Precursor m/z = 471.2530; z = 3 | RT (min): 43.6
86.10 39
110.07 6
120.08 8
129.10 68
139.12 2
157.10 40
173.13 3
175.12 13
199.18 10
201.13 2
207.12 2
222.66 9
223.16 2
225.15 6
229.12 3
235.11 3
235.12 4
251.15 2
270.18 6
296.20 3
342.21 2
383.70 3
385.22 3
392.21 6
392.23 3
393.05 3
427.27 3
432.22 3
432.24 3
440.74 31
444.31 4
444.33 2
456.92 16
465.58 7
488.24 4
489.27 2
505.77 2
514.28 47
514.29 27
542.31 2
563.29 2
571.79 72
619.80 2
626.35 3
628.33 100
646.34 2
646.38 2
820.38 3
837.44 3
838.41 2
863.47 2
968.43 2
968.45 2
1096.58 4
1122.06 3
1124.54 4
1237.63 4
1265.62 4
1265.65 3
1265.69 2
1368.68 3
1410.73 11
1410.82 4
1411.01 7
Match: DPRPQTASDRIR
Confidence: high
Mods: none
Monoisotopic mass: 1410.7328 Da
Error: +3.1 ppm
Explained intensity: 14%
Backbone bonds with an ion: 4 of 11
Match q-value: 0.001
Protein: SAM-dependent methyltransferase (ID875_19775, A0A927GNR8)
Protein positions: 2-13
Protein's organism: Streptomyces globisporus
Stretches of unproven order: D1-A7, S8-D9
Annotated peaks:
86.10 39 imm L/I
110.07 6 ?
120.08 8 ?
129.10 68 ?
139.12 2 ?
157.10 40 ?
173.13 3 ?
175.12 13 y1+
199.18 10 ?
201.13 2 ?
207.12 2 ?
222.66 9 y3++
223.16 2 ?
225.15 6 ?
229.12 3 ?
235.11 3 ?
235.12 4 ?
251.15 2 ?
270.18 6 ?
296.20 3 ?
342.21 2 ?
383.70 3 b7++
385.22 3 ?
392.21 6 ?
392.23 3 ?
393.05 3 ?
427.27 3 y3-NH3+
432.22 3 ?
432.24 3 ?
440.74 31 ?
444.31 4 y3+
444.33 2 ?
456.92 16 ?
465.58 7 parent-NH3+++
488.24 4 ?
489.27 2 ?
505.77 2 ?
514.28 47 ?
514.29 27 ?
542.31 2 y4-NH3+
563.29 2 ?
571.79 72 ?
619.80 2 ?
626.35 3 ?
628.33 100 ?
646.34 2 ?
646.38 2 ?
820.38 3 ?
837.44 3 ?
838.41 2 ?
863.47 2 ?
968.43 2 ?
968.45 2 b9+
1096.58 4 ?
1122.06 3 ?
1124.54 4 b10+
1237.63 4 b11+
1265.62 4 ?
1265.65 3 ?
1265.69 2 ?
1368.68 3 ?
1410.73 11 ?
1410.82 4 ?
1411.01 7 ?

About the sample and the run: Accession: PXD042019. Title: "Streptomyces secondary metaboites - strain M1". Species: Streptomyces globisporus. Mycelium sonicated in ammonium bicarbonate, TCA/acetone precipitation, reduction, alkylation, trypsin/Lys-C digestion; microflow C18 LC (90 min gradient) on TripleTOF 5600, positive ESI, data-dependent acquisition. Recorded for this sample: strain: M1 (rhizosphere isolate); material: mycelium (intracellular proteins); time: 3 days; extract: tryptic/Lys-C peptides of TCA-precipitated protein. Digestion was done with trypsin. The spectra were recorded on TripleTOF 5600.